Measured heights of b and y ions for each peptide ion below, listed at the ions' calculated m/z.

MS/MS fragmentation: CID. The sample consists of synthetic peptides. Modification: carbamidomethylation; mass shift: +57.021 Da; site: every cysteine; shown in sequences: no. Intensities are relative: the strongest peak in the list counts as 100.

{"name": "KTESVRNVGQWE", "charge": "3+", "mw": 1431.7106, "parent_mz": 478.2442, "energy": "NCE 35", "m_z": [148.060, 180.100, 223.616, 230.150, 273.150, 334.140, 351.201, 359.193, 408.222, 444.720, 446.225, 457.756, 462.198, 486.267, 494.254, 519.220, 537.770, 545.293, 550.296, 602.291, 618.288, 643.336, 652.815, 732.331, 815.437, 888.432, 914.505, 971.527, 1099.585], "I": [10, 1, 1, 1, 1, 28, 2, 1, 2, 1, 1, 18, 2, 4, 1, 3, 1, 1, 84, 1, 1, 100, 2, 1, 1, 1, 1, 1, 1], "annotation": ["y1", "b3(2+)", "b4(2+)", "b2", "b5(2+)", "y2", "b6(2+)", "b3", "b7(2+)", "y7(2+)", "b4", "b8(2+)", "y3", "b9(2+)", "y8(2+)", "y4", "y9(2+)", "b5", "b10(2+)", "y10(2+)", "y5", "b11(2+)", "y11(2+)", "y6", "b7", "y7", "b8", "b9", "b10"]}

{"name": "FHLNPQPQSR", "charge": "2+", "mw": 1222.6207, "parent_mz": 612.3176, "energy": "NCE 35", "m_z": [175.119, 262.151, 285.135, 305.161, 308.164, 356.690, 369.190, 390.210, 398.219, 413.712, 417.716, 470.254, 481.746, 487.262, 512.262, 525.262, 538.783, 615.321, 712.374, 737.373, 826.417, 834.426, 939.501, 962.484, 1049.516, 1076.560], "I": [1, 2, 66, 1, 1, 1, 1, 1, 46, 1, 1, 1, 1, 23, 51, 1, 23, 1, 100, 15, 73, 1, 91, 2, 2, 1], "annotation": ["y1", "y2", "b2", "b5(2+)", "y5(2+)", "y6(2+)", "b6(2+)", "y3", "b3", "y7(2+)", "b7(2+)", "y8(2+)", "b8(2+)", "y4", "b4", "b9(2+)", "y9(2+)", "y5", "y6", "b6", "y7", "b7", "y8", "b8", "b9", "y9"]}

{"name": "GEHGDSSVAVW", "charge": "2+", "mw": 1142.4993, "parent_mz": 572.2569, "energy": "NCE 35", "m_z": [187.071, 205.097, 292.109, 304.166, 324.130, 375.203, 381.152, 385.159, 420.678, 470.212, 474.271, 496.179, 561.303, 583.211, 648.335, 670.243, 763.362, 769.311, 820.384, 840.348, 939.417, 957.442], "I": [1, 32, 1, 11, 1, 3, 1, 1, 9, 36, 1, 1, 1, 1, 1, 1, 1, 8, 1, 28, 100, 1], "annotation": ["b2", "y1", "b6(2+)", "y2", "b3", "y3", "b4", "b8(2+)", "b9(2+)", "b10(2+)", "y4", "b5", "y5", "b6", "y6", "b7", "y7", "b8", "y8", "b9", "b10", "y9"]}

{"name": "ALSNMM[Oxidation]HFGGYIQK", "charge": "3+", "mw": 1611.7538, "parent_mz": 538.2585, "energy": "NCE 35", "m_z": [185.128, 272.160, 275.171, 276.163, 304.674, 333.184, 386.203, 388.255, 401.173, 406.719, 474.707, 475.248, 503.218, 517.244, 531.728, 548.766, 551.319, 608.340, 613.260, 614.286, 664.279, 665.362, 669.802, 671.308, 733.831, 771.366, 801.338, 812.430, 949.489, 1005.428, 1096.524, 1225.513], "I": [49, 8, 2, 1, 3, 1, 2, 4, 1, 13, 3, 22, 4, 22, 3, 54, 3, 9, 3, 49, 3, 29, 3, 100, 10, 22, 2, 9, 1, 1, 1, 1], "annotation": ["b2", "b3", "y2", "y4(2+)", "y5(2+)", "y6(2+)", "b4", "y3", "b7(2+)", "y7(2+)", "b8(2+)", "y8(2+)", "b9(2+)", "b5", "b10(2+)", "y9(2+)", "y4", "y5", "b11(2+)", "y10(2+)", "b6", "y6", "b12(2+)", "y11(2+)", "b13(2+)", "y13(2+)", "b7", "y7", "y8", "b9", "y9", "b11"]}

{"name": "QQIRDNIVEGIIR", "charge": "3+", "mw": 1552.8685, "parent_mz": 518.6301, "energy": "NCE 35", "m_z": [175.119, 201.147, 257.124, 263.658, 288.203, 294.179, 321.172, 343.713, 370.208, 378.193, 400.255, 401.287, 434.735, 457.277, 458.309, 484.270, 514.790, 526.310, 548.791, 577.302, 587.351, 592.841, 633.844, 641.337, 649.383, 686.420, 690.386, 713.412, 755.379, 799.504, 868.464, 913.547, 967.532], "I": [4, 1, 3, 1, 5, 3, 1, 16, 3, 4, 1, 6, 18, 1, 51, 22, 2, 1, 10, 3, 100, 9, 2, 1, 23, 61, 1, 1, 2, 2, 6, 2, 1], "annotation": ["y1", "y3(2+)", "b2", "b4(2+)", "y2", "y5(2+)", "b5(2+)", "y6(2+)", "b3", "b6(2+)", "y7(2+)", "y3", "b7(2+)", "y8(2+)", "y4", "b8(2+)", "y9(2+)", "b4", "b9(2+)", "b10(2+)", "y5", "y10(2+)", "b11(2+)", "b5", "y11(2+)", "y6", "b12(2+)", "y12(2+)", "b6", "y7", "b7", "y8", "b8"]}

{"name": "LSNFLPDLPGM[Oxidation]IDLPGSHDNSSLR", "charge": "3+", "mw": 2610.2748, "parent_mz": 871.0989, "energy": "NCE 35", "m_z": [288.203, 315.166, 346.172, 375.235, 458.218, 462.235, 462.267, 535.255, 575.319, 576.310, 591.797, 649.310, 672.372, 779.370, 787.398, 828.396, 856.407, 900.483, 912.949, 915.428, 960.980, 970.463, 972.449, 997.535, 1018.989, 1054.557, 1069.502, 1075.531, 1119.031, 1149.065, 1162.547, 1182.586, 1201.592, 1219.089, 1249.603, 1297.613, 1314.676, 1410.697, 1429.703, 1542.787, 1614.754, 1824.891], "I": [1, 1, 1, 1, 1, 3, 3, 1, 7, 2, 1, 1, 1, 1, 1, 1, 8, 1, 2, 1, 1, 1, 1, 1, 100, 1, 1, 12, 1, 3, 1, 1, 1, 1, 1, 1, 1, 1, 1, 1, 1, 1], "annotation": ["y2", "b3", "y6(2+)", "y3", "y8(2+)", "b4", "y4", "y10(2+)", "b5", "y5", "y11(2+)", "y12(2+)", "b6", "y14(2+)", "b7", "y7", "y16(2+)", "b8", "y17(2+)", "y8", "b18(2+)", "y18(2+)", "y9", "b9", "y19(2+)", "b10", "y10", "y20(2+)", "b21(2+)", "y21(2+)", "b22(2+)", "y11", "b11", "b23(2+)", "y23(2+)", "y12", "b12", "y13", "b13", "b14", "y15", "y17"]}

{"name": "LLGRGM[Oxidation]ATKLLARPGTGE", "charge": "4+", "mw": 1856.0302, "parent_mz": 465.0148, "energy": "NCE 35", "m_z": [148.060, 205.082, 227.175, 249.163, 284.197, 306.130, 315.516, 322.681, 344.175, 353.211, 358.200, 363.151, 390.906, 400.717, 408.723, 414.585, 454.247, 457.259, 460.204, 472.771, 497.319, 521.306, 525.287, 529.313, 551.659, 581.989, 607.349, 616.305, 621.374, 644.355, 680.866, 687.342, 699.424, 709.377, 715.392, 776.461, 800.426, 816.440, 855.496, 913.510, 944.535], "I": [2, 4, 19, 1, 1, 2, 1, 1, 1, 1, 1, 1, 2, 1, 5, 2, 2, 10, 2, 3, 1, 1, 1, 6, 11, 100, 1, 1, 1, 1, 1, 4, 1, 1, 1, 1, 2, 1, 1, 1, 1], "annotation": ["y1", "y2", "b2", "b5(2+)", "b3", "y3", "b9(3+)", "b6(2+)", "y7(2+)", "b10(3+)", "b7(2+)", "y4", "b11(3+)", "y8(2+)", "b8(2+)", "b12(3+)", "y13(3+)", "y9(2+)", "y5", "b9(2+)", "b5", "y10(2+)", "y15(3+)", "b10(2+)", "b16(3+)", "y17(3+)", "y12(2+)", "y6", "b12(2+)", "b6", "y13(2+)", "y7", "b13(2+)", "y14(2+)", "b7", "b15(2+)", "y8", "b8", "b17(2+)", "y9", "b9"]}

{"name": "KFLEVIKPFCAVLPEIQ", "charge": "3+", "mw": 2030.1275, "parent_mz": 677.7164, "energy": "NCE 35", "m_z": [195.131, 260.160, 276.171, 309.186, 389.203, 389.255, 429.776, 478.302, 486.256, 518.297, 599.340, 617.366, 651.350, 667.370, 698.408, 716.905, 730.450, 757.426, 769.445, 773.447, 858.545, 878.489, 886.494, 929.476, 943.036, 955.598, 1102.666, 1173.597, 1301.692, 1545.886], "I": [1, 2, 2, 1, 1, 1, 1, 1, 8, 2, 3, 2, 3, 2, 1, 10, 5, 1, 1, 60, 1, 4, 78, 2, 100, 1, 1, 1, 1, 1], "annotation": ["b3(2+)", "y2", "b2", "b5(2+)", "y3", "b3", "b7(2+)", "b8(2+)", "y4", "b4", "y5", "b5", "y11(2+)", "b11(2+)", "y6", "b12(2+)", "b6", "y13(2+)", "y7", "b13(2+)", "b7", "y15(2+)", "b15(2+)", "y8", "b16(2+)", "b8", "b9", "y10", "y11", "b13"]}

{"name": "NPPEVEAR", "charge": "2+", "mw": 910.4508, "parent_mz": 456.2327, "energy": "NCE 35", "m_z": [175.119, 212.103, 246.156, 302.158, 309.156, 350.685, 375.199, 399.211, 438.198, 474.267, 537.267, 603.310, 666.309, 700.362, 737.346, 797.415], "I": [1, 12, 13, 1, 2, 100, 7, 95, 7, 7, 1, 6, 6, 73, 1, 1], "annotation": ["y1", "b2", "y2", "y5(2+)", "b3", "y6(2+)", "y3", "y7(2+)", "b4", "y4", "b5", "y5", "b6", "y6", "b7", "y7"]}

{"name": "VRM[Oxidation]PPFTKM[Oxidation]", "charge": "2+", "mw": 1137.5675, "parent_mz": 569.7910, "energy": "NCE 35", "m_z": [166.053, 250.636, 256.177, 271.636, 294.148, 299.163, 320.162, 368.689, 372.697, 395.196, 403.212, 423.221, 442.206, 487.268, 500.265, 520.257, 542.264, 597.318, 639.317, 736.370, 744.386, 845.434, 883.405, 973.529, 1039.506], "I": [13, 1, 15, 1, 21, 2, 1, 1, 2, 18, 32, 12, 2, 36, 7, 18, 25, 2, 5, 31, 67, 100, 11, 56, 1], "annotation": ["y1", "b4(2+)", "b2", "y4(2+)", "y2", "b5(2+)", "y5(2+)", "y6(2+)", "b6(2+)", "y3", "b3", "b7(2+)", "y7(2+)", "b8(2+)", "b4", "y8(2+)", "y4", "b5", "y5", "y6", "b6", "b7", "y7", "b8", "y8"]}

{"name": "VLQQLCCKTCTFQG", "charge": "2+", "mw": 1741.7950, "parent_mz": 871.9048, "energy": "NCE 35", "m_z": [341.218, 351.166, 421.197, 452.214, 469.277, 501.213, 566.286, 581.228, 582.361, 612.245, 637.770, 646.301, 696.825, 701.799, 713.292, 742.392, 765.829, 770.359, 834.389, 841.387, 902.422, 1001.418, 1030.517, 1131.565, 1161.449, 1274.533, 1291.596, 1392.643, 1402.591, 1530.650, 1539.712], "I": [4, 6, 1, 5, 4, 1, 2, 1, 17, 6, 2, 2, 9, 3, 5, 10, 24, 19, 100, 10, 7, 14, 10, 15, 32, 10, 19, 20, 6, 1, 24], "annotation": ["b3", "y3", "y7(2+)", "y4", "b4", "y8(2+)", "b9(2+)", "y9(2+)", "b5", "y5", "y10(2+)", "b10(2+)", "b11(2+)", "y11(2+)", "y6", "b6", "y12(2+)", "b12(2+)", "b13(2+)", "y7", "b7", "y8", "b8", "b9", "y9", "y10", "b10", "b11", "y11", "y12", "b12"]}